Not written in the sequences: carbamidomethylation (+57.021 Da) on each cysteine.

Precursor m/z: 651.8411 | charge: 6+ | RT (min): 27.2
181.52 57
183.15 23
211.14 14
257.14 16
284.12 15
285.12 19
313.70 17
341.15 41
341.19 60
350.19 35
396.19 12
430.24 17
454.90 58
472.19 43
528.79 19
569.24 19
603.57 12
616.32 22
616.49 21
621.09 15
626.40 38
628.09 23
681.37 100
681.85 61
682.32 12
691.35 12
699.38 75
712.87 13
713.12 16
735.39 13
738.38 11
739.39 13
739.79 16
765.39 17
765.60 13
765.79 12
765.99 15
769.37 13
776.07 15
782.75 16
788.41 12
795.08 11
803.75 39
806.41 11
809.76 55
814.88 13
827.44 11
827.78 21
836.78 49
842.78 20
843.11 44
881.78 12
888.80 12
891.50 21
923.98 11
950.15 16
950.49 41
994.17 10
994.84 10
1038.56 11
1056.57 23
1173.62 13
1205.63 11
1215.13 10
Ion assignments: y4 at 430.24 | y7 +PAT at 699.38 | y7++ at 350.19 | b9 at 1056.57 | b9++ at 528.79 | b20+++ at 738.38 | b21+++ +L at 776.07 | b22+++ +T at 809.76 | b23+++ +V at 842.78 | y5-H2O++ at 257.14 | y7-H2O at 681.37 | y7-H2O++ at 341.19 | y9-H2O at 891.50 | y14-H2O++ at 681.85 | b9-H2O at 1038.56 | b22-NH3++ at 1205.63 | PGE internal at 284.12 | PGEG internal at 341.15 | PGEGM internal at 472.19 | PGEGMP internal at 569.24 | b23+++ isotope at 843.11
Leading candidate: TLDDRDLKVPISDIM(ox)RPGSSLTVPGEGMPLPATPSAR (confidence 60%)
Observed mass: 3905.003 Da

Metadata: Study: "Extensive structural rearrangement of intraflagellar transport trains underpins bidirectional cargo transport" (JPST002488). Sampled organism(s): Chlamydomonas reinhardtii. Recorded for this sample: strain: CC-4422 (dhc1b-3, mt+); genotype: dhc1b-3 temperature-sensitive dynein-2 heavy chain mutant; material: cilia; treatment: 34 °C for 10 hours, in situ DSSO cross-linking; medium: Tris-acetate-phosphate (TAP); extract: DSSO cross-linked peptides, size exclusion chromatography fraction; fraction: SEC B2. Digest: trypsin. The instrument used was Orbitrap Eclipse.